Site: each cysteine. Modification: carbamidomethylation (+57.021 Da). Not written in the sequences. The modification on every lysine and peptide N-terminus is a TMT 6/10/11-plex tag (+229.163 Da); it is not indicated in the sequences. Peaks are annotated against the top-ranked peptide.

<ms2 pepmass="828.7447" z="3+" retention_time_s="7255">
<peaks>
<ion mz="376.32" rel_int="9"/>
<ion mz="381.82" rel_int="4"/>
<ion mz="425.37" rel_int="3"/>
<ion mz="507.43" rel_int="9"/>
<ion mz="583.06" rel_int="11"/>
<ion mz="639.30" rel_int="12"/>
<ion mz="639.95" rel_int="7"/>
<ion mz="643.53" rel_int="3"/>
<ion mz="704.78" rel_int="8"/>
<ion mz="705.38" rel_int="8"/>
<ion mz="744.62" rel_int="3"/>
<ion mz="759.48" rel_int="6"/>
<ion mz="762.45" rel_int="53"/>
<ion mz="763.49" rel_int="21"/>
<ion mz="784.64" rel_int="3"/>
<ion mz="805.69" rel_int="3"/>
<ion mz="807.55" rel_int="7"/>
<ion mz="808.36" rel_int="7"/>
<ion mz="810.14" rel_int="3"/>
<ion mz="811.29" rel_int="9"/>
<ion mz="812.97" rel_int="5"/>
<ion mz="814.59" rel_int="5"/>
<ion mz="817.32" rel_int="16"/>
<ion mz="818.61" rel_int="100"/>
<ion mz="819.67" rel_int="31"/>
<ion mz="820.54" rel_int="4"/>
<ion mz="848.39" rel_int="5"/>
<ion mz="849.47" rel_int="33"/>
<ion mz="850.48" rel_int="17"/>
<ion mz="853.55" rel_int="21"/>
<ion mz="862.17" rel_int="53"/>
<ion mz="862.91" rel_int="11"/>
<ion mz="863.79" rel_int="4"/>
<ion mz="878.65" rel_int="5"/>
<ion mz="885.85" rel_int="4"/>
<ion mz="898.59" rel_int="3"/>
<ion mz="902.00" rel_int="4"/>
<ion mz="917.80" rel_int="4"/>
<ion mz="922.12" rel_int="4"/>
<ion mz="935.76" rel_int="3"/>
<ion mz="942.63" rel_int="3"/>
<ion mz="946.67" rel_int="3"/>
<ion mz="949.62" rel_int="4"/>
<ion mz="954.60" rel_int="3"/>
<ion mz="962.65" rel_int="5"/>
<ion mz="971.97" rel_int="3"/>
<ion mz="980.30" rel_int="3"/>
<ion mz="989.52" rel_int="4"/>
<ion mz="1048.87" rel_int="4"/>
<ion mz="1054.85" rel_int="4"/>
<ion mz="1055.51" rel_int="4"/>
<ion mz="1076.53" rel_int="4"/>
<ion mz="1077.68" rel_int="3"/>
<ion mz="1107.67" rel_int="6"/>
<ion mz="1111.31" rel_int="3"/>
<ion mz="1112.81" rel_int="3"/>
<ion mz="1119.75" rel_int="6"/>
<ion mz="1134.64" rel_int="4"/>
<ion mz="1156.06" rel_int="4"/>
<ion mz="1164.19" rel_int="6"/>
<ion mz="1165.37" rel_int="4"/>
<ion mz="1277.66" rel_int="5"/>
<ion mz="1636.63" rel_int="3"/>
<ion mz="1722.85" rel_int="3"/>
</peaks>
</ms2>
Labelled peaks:
y1: 376.32
y5^2+: 381.82
y6^2+: 425.37
y2: 507.43
b9^2+: 583.06
b10^2+: 639.30
b11^2+: 704.78
y5: 762.45
y5 isotope: 763.49
b13^2+: 818.61
y6: 849.47
y6 isotope: 850.48
b14^2+: 862.17
y7: 962.65
b17^2+: 989.52
y8: 1076.53
y8 isotope: 1077.68
b8: 1107.67
b10: 1277.66
b14: 1722.85
Putative IDs:
1. CSAEEATEGLMNLSPSAMK, 99%
Precursor mass error: +0.4 ppm; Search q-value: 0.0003; Source protein: Phosphorylase b kinase regulatory subunit alpha, skeletal muscle isoform (PHKA1, P46020); Location: 937-955

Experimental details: organism=Homo sapiens. The digestion used trypsin. MS/MS on Orbitrap Fusion Lumos, fragmentation by CID. Expect fragment mass errors of up to 0.5 m/z.